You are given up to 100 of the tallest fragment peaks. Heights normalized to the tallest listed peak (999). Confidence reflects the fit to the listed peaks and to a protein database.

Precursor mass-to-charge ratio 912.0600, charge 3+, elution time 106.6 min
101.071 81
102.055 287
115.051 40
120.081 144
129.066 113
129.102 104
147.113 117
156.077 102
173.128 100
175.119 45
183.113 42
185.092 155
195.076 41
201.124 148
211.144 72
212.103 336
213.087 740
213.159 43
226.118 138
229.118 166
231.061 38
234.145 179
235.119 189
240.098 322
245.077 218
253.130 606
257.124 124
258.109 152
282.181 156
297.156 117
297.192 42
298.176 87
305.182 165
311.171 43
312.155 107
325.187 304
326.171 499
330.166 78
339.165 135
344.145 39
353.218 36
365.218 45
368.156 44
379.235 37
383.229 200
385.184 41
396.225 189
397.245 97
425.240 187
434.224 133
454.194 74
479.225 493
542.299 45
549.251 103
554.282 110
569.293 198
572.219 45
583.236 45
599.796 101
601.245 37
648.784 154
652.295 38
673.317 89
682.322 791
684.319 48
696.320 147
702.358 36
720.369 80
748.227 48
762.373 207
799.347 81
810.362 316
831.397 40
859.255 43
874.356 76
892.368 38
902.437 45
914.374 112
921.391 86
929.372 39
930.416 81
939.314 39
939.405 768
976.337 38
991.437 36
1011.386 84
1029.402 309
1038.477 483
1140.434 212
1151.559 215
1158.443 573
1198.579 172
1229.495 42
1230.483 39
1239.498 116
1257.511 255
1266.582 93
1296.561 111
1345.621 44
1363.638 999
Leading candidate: [+43.0058]-APLATGEDDDDEVPDLVENFDEASK - 0.90
Modifications: carbamylation on the N-terminus
Calculated monoisotopic mass: 2733.1777 Da
Matched intensity: 48%
Cleavages seen: 16 of 24
Source protein: Transcription factor BTF3 (BTF3, P20290)
Organism: Homo sapiens
Observed mass: 2733.158 Da
Residues the ladder does not order: T5-V13
Explained peaks:
102.055	imm. E
115.051	b1
120.081	imm. F
129.102	y1-H2O
147.113	y1
212.103	b2
234.145	y2
282.181	int PLA
297.192	a3
305.182	y3
312.155	int VPD
325.187	b3
326.171	int EVP
344.145	int DEV
383.229	int PLAT
396.225	b4
425.240	int VPDL
434.224	y4
549.251	y5
554.282	int PDLVE
569.293	int PLATGE
673.317	y12-H2O²⁺
682.322	y12²⁺
696.320	y6
810.362	y7
921.391	y8-H2O
939.405	y8
1038.477	y9
1151.559	y10
1266.582	y11
1345.621	y12-H2O
1363.638	y12

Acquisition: The sample is from Homo sapiens. The sample: method: Q Exactive. The protease here was trypsin. Note that fragmentation was by HCD.